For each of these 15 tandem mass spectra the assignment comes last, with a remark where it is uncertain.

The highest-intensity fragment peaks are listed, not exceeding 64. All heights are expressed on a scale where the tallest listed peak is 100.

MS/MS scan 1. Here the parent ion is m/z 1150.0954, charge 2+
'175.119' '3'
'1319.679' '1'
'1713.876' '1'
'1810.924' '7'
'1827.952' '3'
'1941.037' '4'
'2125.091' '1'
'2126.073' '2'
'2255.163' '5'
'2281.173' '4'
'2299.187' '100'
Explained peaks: y1 175.119 | y12 1319.679 | y17 1827.952 | y18 1941.037 | b21 2125.091 | y16-17 1713.876 | y17-17 1810.924 | p 2299.187
Sequence: AGTELPPGTRPLTFGTWIGGDR
ID confidence: 0.60
Also possible: nothing close

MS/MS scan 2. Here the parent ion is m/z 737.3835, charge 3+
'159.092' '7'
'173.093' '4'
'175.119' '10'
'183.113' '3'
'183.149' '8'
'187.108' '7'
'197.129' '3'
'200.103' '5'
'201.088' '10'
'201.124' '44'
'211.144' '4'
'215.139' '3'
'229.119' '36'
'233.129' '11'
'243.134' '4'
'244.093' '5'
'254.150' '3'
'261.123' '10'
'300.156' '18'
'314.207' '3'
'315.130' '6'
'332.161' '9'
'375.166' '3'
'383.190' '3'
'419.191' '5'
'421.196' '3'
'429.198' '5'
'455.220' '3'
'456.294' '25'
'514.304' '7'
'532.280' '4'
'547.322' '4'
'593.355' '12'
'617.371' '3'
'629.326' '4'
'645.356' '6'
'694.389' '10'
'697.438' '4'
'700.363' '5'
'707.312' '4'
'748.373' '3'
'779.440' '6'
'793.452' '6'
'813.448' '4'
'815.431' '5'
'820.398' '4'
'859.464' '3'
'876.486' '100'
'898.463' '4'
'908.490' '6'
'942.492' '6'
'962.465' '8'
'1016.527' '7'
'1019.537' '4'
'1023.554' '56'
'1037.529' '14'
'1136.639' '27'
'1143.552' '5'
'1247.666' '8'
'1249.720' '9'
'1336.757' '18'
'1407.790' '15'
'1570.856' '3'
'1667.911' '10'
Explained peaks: y1 175.119 | y4 456.294 | y5 593.355 | y6 779.440 | y7 876.486 | y8 1023.554 | y9 1136.639 | y10 1249.720 | y11 1336.757 | y12 1407.790 | y13 1570.856 | y14 1667.911 | b2 229.119 | b3 300.156 | b4 429.198 | y7-17 859.464 | a2 201.124 | internal AE-28 173.093 | internal PL-28 183.149 | internal AE 201.088 | internal PL 211.144 | internal PY-28 233.129 | internal EN 244.093 | internal PY 261.123 | internal SLL 314.207 | internal AEN 315.130 | internal PYA 332.161 | internal NPY 375.166 | internal PYAS 419.191 | internal PWH 421.196 | internal PYASL 532.280 | immonium W 159.092
Sequence: DLAENPYASLLFPWHPLAR
ID confidence: 0.99
Also possible: nothing close

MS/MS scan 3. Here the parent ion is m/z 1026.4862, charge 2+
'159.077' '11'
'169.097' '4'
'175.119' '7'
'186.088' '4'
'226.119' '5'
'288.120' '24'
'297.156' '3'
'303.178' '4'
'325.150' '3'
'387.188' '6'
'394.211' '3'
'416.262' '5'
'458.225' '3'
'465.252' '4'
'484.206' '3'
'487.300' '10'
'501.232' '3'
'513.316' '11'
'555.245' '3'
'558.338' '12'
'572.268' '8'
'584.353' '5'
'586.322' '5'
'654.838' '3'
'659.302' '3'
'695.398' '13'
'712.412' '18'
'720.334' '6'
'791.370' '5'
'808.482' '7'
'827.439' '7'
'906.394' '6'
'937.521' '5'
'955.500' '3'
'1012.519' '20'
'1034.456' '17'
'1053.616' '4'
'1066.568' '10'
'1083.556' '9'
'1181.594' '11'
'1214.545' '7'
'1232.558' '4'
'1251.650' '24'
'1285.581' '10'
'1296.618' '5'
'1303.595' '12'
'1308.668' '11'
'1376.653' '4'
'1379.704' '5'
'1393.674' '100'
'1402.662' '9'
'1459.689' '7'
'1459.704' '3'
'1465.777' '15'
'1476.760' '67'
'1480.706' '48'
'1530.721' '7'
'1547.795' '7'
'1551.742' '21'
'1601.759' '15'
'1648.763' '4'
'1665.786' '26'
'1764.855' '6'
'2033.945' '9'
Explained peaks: y1 175.119 | y2 303.178 | y3 416.262 | y4 487.300 | y5 558.338 | y6 695.398 | y7 808.482 | y8 937.521 | y9 1066.568 | y10 1181.594 | y11 1296.618 | y12 1393.674 | y13 1480.706 | y14 1551.742 | y15 1665.786 | y16 1764.855 | b2 159.077 | b3 288.120 | b4 387.188 | b5 501.232 | b6 572.268 | b7 659.302 | y12-17 1376.653 | y15-17 1648.763 | b5-17 484.206 | b6-17 555.245 | internal NA 186.088
Sequence: SAEVNASPDDEELHAALQR
ID confidence: 0.99
Also possible: nothing close

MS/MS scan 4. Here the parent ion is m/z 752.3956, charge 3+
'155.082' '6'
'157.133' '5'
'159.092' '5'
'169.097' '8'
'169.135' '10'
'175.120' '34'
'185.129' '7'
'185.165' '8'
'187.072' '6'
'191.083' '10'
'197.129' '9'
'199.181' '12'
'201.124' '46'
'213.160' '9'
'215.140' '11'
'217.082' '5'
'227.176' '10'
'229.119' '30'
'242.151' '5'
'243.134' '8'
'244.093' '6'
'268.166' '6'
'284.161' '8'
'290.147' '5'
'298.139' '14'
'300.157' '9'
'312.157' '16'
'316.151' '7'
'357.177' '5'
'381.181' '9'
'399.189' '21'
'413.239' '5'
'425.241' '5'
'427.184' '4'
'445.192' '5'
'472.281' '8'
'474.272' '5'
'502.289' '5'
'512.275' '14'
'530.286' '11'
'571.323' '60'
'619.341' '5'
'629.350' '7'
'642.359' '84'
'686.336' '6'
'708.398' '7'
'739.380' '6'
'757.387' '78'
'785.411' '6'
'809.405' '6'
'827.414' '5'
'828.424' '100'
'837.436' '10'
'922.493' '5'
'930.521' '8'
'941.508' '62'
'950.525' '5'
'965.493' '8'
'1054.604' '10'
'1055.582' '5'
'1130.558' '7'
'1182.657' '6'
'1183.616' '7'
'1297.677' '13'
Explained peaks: y1 175.120 | y2 290.147 | y4 474.272 | y5 571.323 | y6 642.359 | y7 757.387 | y8 828.424 | y9 941.508 | y10 1054.604 | y12 1182.657 | y13 1297.677 | b2 229.119 | b3 316.151 | b5 530.286 | b6 629.350 | b11 1130.558 | y7-18 739.380 | b3-18 298.139 | b4-18 399.189 | b5-18 512.275 | b8-18 827.414 | a2 201.124 | a5 502.289 | internal AL-28 157.133 | internal AP 169.097 | internal AL 185.129 | internal LV-28 185.165 | internal AD 187.072 | internal TL-18 197.129 | internal LL-28 199.181 | internal LV 213.160 | internal TL 215.140 | internal TD 217.082 | internal LL 227.176 | internal GAL 242.151 | internal DGA 244.093 | internal LAD 300.157 | internal IDGA 357.177 | internal LLAD 413.239 | internal TDID 445.192
Sequence: DLSTLVTDIDGALLADAPALDR
ID confidence: 0.99
Also possible: nothing close

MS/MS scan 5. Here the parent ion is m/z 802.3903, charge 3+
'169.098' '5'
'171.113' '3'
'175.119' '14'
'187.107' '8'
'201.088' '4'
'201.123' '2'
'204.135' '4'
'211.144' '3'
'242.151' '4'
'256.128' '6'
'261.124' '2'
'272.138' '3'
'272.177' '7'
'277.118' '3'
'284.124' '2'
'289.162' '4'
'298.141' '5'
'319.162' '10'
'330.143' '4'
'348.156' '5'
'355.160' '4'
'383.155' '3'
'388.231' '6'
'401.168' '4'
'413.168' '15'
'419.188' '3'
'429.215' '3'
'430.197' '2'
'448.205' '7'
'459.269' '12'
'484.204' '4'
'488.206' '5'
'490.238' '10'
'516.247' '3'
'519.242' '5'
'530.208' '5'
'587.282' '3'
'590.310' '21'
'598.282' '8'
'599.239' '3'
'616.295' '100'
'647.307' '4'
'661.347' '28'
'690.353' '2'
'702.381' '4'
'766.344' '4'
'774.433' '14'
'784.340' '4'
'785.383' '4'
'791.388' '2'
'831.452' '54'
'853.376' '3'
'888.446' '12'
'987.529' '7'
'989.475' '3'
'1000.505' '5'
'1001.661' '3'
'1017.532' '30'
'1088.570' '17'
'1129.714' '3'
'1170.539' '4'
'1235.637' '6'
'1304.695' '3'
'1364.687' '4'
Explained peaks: y1 175.119 | y2 289.162 | y3 388.231 | y4 459.269 | y5 590.310 | y6 661.347 | y7 774.433 | y8 831.452 | y9 1017.532 | y10 1088.570 | y11 1235.637 | y12 1364.687 | b2 187.107 | b11 1170.539 | y2-17 272.138 | y9-17 1000.505 | b2-18 169.098 | b3-18 256.128 | b7-18 766.344 | b8-18 853.376 | internal VA 171.113 | internal AE 201.088 | internal GLA 242.151 | internal PY 261.124 | internal EF 277.118 | internal YSP-18 330.143 | internal YSP 348.156 | internal PYSVAE 647.307
Sequence: VSSYSPYSVAEFAWGLAMAVNR
ID confidence: 0.99
Also possible: nothing close

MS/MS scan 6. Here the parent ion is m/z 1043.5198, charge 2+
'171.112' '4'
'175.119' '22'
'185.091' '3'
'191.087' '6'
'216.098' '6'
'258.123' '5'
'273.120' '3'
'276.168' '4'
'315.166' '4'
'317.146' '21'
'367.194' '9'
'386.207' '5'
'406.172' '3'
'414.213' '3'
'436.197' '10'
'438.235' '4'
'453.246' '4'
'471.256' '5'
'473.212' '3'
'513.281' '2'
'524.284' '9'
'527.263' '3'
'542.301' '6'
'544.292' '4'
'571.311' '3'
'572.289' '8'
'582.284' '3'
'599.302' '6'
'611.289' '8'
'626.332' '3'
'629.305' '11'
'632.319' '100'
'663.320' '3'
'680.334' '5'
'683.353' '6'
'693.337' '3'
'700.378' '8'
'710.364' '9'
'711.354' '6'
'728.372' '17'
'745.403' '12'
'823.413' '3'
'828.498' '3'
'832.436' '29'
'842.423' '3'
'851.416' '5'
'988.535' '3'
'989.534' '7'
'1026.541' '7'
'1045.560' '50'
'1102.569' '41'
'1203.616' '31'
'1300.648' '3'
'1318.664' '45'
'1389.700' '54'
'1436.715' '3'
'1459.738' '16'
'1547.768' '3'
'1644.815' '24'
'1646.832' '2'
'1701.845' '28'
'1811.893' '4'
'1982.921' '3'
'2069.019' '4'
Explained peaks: y1 175.119 | y2 276.168 | y3 436.197 | y5 632.319 | y6 745.403 | y7 832.436 | y9 988.535 | y10 1045.560 | y11 1102.569 | y12 1203.616 | y15 1459.738 | b2 171.112 | b4 386.207 | y6-17 728.372 | y13-17 1300.648 | y18-17^2 842.423 | y19-17 1811.893 | b8-18 680.334 | b17-18 1436.715 | internal PS 185.091 | internal SQ 216.098 | internal GSQ 273.120
Sequence: IGSQGPSAANTGGGVSLPVC[Carbamidomethyl]TR
ID confidence: 0.99
Also possible: nothing close

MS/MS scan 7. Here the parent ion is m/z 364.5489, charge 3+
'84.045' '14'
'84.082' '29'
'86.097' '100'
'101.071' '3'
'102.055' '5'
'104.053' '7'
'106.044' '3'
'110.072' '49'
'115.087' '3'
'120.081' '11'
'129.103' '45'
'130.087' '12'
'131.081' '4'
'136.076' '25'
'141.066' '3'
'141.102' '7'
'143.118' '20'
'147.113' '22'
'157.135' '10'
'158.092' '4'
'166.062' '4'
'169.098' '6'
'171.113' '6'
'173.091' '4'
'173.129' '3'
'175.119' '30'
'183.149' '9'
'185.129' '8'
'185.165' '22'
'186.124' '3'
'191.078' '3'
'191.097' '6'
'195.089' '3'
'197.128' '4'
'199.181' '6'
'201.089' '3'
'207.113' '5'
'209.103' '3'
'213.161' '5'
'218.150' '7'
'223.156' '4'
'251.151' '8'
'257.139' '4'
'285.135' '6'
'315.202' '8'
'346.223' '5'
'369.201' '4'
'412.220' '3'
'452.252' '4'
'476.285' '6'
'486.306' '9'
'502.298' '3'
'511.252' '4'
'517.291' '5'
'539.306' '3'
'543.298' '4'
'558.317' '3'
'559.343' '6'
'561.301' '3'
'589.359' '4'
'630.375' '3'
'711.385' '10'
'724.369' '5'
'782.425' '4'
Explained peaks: y1 175.119 | y3 369.201 | y5 539.306 | y7 711.385 | y8 782.425 | b2 213.161 | y1-17 158.092 | a2 185.165 | internal PATAA 412.220 | immonium L/I 86.097 | immonium H 110.072
Sequence: LVPATAAVGHR
ID confidence: 0.95
Also possible: nothing close

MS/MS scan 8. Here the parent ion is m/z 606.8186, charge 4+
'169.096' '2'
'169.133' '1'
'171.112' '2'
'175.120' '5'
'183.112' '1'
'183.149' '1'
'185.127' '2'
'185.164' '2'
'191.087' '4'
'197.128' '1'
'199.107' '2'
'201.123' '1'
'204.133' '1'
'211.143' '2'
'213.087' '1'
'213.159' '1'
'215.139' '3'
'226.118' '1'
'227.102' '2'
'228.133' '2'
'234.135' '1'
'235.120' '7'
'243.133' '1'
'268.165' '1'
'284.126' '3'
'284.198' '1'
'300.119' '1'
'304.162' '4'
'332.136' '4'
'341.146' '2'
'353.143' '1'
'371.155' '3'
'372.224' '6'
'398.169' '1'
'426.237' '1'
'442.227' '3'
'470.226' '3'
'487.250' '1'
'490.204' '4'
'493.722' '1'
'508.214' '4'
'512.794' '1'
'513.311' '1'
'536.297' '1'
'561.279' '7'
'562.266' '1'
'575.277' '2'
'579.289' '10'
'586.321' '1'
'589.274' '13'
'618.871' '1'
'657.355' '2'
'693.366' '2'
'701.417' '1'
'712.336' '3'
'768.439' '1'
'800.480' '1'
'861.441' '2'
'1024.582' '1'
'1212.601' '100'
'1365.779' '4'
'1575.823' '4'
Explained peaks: y2 204.133 | y4 372.224 | y5 487.250 | y6 586.321 | y7 657.355 | y9 861.441 | b2 185.127 | y5-17 470.226 | y5-18^2 235.120
Sequence: LAPNADATAAAALGGLGQGFAVDPAGK
ID confidence: 0.90
Also possible: nothing close

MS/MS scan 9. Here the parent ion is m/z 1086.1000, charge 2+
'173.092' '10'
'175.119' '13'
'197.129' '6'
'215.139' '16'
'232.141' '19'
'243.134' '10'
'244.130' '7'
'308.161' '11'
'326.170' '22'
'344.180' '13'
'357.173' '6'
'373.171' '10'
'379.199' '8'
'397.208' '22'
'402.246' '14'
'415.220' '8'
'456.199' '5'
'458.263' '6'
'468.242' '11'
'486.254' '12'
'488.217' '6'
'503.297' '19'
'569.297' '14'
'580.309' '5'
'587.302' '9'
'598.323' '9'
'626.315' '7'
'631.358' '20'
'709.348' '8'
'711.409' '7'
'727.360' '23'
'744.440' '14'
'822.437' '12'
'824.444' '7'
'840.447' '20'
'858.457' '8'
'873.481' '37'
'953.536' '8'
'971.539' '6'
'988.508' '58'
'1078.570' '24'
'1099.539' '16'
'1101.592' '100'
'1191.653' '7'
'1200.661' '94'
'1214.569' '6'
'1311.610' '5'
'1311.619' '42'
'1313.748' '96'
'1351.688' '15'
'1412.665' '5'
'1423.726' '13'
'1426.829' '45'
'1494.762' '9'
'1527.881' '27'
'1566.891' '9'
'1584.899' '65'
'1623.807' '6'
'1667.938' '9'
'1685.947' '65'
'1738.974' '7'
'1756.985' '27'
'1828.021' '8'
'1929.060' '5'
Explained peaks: y1 175.119 | y2 232.141 | y4 402.246 | y5 503.297 | y6 631.358 | y7 744.440 | y8 873.481 | y9 988.508 | y10 1101.592 | y11 1200.661 | y12 1313.748 | y13 1426.829 | y14 1527.881 | y15 1584.899 | y16 1685.947 | y17 1756.985 | y18 1828.021 | y19 1929.060 | b2 243.134 | b3 344.180 | b4 415.220 | b5 486.254 | b6 587.302 | b9 858.457 | b10 971.539 | y15-18 1566.891 | y16-18 1667.938 | y17-18 1738.974 | b3-18 326.170 | b4-18 397.208 | b5-18 468.242 | b6-18 569.297 | b7-18 626.315 | b8-18 727.360 | b9-18 840.447 | b10-18 953.536 | a2 215.139 | a5 458.263 | internal TA 173.092 | internal TAA 244.130
Sequence: EITAATGTLLVLDEIQTGIGR
ID confidence: 0.99
Also possible: nothing close

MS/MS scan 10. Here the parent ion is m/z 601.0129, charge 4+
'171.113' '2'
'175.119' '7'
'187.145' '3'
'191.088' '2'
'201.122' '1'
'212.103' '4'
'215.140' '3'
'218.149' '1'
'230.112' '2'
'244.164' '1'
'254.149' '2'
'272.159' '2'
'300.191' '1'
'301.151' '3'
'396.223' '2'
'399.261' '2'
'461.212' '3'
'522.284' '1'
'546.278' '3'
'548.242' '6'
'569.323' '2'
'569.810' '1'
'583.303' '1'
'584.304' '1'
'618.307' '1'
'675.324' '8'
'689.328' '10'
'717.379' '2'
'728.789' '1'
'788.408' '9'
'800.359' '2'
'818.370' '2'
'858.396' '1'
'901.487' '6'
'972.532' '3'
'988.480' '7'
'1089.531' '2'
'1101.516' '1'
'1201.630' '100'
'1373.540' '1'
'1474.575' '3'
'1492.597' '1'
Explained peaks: y1 175.119 | y5 461.212 | y6 548.242 | b13 1492.597 | b12-18 1373.540 | b13-18 1474.575
Sequence: EDTHDIQGHDENTFTISGGGDR
ID confidence: 0.60
Also possible: nothing close

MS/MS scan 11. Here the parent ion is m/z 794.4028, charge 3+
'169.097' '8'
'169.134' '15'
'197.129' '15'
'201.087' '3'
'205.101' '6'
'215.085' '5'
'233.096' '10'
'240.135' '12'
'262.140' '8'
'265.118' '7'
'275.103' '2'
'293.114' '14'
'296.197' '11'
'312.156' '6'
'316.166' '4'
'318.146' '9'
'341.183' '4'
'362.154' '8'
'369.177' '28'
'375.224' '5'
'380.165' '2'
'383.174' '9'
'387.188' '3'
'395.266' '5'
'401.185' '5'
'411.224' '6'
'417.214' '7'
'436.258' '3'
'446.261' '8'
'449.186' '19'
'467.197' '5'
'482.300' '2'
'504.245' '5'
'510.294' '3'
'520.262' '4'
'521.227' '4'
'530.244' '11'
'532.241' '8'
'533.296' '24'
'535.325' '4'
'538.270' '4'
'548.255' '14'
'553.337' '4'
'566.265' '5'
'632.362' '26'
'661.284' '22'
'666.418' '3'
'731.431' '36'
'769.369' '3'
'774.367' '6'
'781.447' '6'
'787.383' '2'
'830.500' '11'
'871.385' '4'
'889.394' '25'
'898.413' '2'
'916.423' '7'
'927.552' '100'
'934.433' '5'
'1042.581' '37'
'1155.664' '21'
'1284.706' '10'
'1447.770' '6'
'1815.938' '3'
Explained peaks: y2 262.140 | y3 375.224 | y4 446.261 | y5 533.296 | y6 632.362 | y7 731.431 | y8 830.500 | y9 927.552 | y10 1042.581 | y11 1155.664 | y12 1284.706 | y13 1447.770 | y17 1815.938 | b2 233.096 | b3 380.165 | b4 467.197 | b5 566.265 | b9 934.433 | b2-18 215.085 | b3-18 362.154 | b4-18 449.186 | b5-18 548.255 | b8-18 787.383 | b9-18 916.423 | a2 205.101 | a5 538.270 | internal PA 169.097 | internal VP-28 169.134 | internal VP 197.129 | internal AE 201.087 | internal PAA 240.135 | internal EY-28 265.118 | internal EY-18 275.103 | internal EY 293.114 | internal PVV 296.197 | internal DPV 312.156 | internal PAAE 369.177 | internal SALD 387.188 | internal PVVV 395.266 | internal DPVV 411.224 | internal PVVVS 482.300 | internal YELD 521.227 | internal PAAEY 532.241 | internal PVVVSA 553.337 | internal PAAEYE 661.284
Sequence: MTFSVPAAEYELDPVVVSALDK
ID confidence: 0.99
Also possible: nothing close

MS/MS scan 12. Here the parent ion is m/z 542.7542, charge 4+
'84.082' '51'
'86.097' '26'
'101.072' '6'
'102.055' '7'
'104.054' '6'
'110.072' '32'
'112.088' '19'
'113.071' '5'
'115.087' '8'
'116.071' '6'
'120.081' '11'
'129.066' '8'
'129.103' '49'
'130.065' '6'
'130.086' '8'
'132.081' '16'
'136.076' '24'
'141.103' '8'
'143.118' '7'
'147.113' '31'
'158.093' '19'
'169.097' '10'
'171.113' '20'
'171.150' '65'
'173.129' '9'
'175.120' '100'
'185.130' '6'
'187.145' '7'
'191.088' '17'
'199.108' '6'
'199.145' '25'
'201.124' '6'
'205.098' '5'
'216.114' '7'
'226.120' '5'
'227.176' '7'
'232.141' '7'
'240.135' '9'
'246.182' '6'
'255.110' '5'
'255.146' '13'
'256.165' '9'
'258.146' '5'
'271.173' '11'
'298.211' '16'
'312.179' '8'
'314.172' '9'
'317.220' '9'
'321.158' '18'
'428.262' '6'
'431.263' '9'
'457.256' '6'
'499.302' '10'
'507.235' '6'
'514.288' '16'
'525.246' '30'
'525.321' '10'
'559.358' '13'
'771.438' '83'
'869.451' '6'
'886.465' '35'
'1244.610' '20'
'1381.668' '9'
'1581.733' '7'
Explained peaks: y1 175.120 | y2 232.141 | y10 1244.610 | y11 1381.668 | y13 1581.733 | b14^3 525.246 | y1-17 158.093 | a2 216.114 | immonium E 102.055 | immonium H 110.072 | immonium R-17 112.088
Sequence: GWGNTAEAHHVC[Carbamidomethyl]RPHPEGR
ID confidence: 0.90
Also possible: nothing close

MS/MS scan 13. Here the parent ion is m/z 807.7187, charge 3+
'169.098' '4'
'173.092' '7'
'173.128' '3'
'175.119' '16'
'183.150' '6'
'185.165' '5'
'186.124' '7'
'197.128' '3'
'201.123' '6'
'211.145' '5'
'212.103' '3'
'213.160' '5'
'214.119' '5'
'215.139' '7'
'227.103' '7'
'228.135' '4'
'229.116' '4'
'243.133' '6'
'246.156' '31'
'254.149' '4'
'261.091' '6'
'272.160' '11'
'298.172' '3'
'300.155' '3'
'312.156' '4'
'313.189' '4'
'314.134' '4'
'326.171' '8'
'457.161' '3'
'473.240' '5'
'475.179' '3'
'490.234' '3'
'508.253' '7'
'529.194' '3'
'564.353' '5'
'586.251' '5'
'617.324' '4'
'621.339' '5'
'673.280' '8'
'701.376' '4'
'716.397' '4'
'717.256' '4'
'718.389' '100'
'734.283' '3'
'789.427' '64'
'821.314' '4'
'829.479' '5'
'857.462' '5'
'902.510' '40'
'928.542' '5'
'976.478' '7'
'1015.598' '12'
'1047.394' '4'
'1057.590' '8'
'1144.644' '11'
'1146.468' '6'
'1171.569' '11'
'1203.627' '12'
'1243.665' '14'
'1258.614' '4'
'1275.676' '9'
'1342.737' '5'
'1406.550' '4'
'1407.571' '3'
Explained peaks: y1 175.119 | y2 246.156 | y4 508.253 | y5 621.339 | y6 718.389 | y7 789.427 | y8 902.510 | y9 1015.598 | y10 1144.644 | y11 1275.676 | b5 475.179 | b8 734.283 | b9 821.314 | b11 1047.394 | b12 1146.468 | b14 1406.550 | y4-18 490.234 | b5-18 457.161 | b6-17 529.194 | b8-17 717.256 | internal AP 169.098 | internal PL-28 183.150 | internal PL 211.145 | internal EL-28 215.139 | internal PE 227.103 | internal EL 243.133 | internal ME 261.091 | internal SPE 314.134 | internal PEV 326.171 | internal VMEL 473.240 | internal PEVME 586.251
Sequence: SDNSAAGMSPEVMELLAPLFDAR
ID confidence: 0.99
Also possible: nothing close

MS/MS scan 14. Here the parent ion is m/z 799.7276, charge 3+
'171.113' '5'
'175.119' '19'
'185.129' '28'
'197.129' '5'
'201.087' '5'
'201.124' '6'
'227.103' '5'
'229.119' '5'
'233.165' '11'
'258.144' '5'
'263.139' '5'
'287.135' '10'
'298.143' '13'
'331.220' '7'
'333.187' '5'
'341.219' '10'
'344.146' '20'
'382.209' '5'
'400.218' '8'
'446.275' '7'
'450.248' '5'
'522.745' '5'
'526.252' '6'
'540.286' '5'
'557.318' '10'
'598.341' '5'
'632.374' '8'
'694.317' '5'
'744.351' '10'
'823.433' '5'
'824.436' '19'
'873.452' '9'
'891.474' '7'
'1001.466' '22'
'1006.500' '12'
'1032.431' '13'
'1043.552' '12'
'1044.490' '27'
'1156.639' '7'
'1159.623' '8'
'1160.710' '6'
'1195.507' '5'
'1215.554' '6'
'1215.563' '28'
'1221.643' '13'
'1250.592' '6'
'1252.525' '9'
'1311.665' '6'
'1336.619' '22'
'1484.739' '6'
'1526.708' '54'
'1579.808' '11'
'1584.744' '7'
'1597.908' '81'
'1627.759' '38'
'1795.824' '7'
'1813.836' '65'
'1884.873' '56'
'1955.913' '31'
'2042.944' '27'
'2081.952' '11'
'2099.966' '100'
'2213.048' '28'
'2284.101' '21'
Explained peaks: y1 175.119 | y2 331.220 | y4 557.318 | y8 1001.466 | y10 1215.563 | y13 1526.708 | y14 1627.759 | y15 1813.836 | y16 1884.873 | y17 1955.913 | y18 2042.944 | y19 2099.966 | y20 2213.048 | y21 2284.101 | b2 185.129 | y4-17 540.286 | y15-18 1795.824 | y19-18 2081.952 | internal IG 171.113 | internal PV 197.129 | internal EP 227.103 | internal IGS 258.144 | internal GSAA 287.135 | internal VDE 344.146 | internal PVDVD 526.252
Sequence: IAIGSAAWTPVDVDEEGEPERR
ID confidence: 0.99
Also possible: nothing close

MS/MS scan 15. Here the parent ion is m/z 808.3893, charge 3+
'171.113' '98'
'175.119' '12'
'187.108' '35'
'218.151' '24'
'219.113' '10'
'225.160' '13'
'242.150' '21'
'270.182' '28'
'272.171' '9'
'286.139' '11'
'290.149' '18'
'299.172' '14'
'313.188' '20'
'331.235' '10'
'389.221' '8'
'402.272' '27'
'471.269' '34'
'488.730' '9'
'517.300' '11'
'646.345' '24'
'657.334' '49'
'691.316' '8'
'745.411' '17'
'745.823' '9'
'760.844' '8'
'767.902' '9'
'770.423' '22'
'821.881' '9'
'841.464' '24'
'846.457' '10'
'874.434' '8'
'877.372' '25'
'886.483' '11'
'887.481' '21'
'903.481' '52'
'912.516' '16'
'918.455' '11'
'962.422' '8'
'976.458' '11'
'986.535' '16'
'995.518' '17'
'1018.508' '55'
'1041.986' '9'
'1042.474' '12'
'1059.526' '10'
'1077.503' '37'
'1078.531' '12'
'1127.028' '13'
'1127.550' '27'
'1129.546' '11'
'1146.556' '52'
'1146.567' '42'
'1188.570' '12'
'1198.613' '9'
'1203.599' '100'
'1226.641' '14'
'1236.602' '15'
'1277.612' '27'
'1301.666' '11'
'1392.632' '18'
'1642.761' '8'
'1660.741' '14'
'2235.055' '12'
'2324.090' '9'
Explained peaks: y2 218.151 | y3 331.235 | y4 402.272 | y5 517.300 | y6 646.345 | y7 745.411 | y8 846.457 | y9 903.481 | y10 1018.508 | y11 1146.567 | y13 1392.632 | y20^2 1077.503 | y21^2 1127.028 | y22 2324.090 | b2 171.113 | b3 270.182 | b11 1146.556 | b14^2 760.844 | y11-17 1129.546 | y21-18 2235.055 | b16-18 1660.741 | internal AVA 242.150 | internal VAD 286.139
Sequence: VAVADSHTHLDMQDGTVEDALAK
ID confidence: 0.99
Also possible: nothing close

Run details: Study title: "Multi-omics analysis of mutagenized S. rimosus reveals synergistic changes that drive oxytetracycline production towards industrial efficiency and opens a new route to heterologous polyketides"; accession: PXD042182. Taxon: Streptomyces rimosus subsp. rimosus. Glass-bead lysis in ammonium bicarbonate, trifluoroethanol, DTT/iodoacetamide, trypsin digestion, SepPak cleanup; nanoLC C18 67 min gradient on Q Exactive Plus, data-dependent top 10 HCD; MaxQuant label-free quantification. The digestion used trypsin. The software merged each recognised isotope cluster into one peak at charge 1.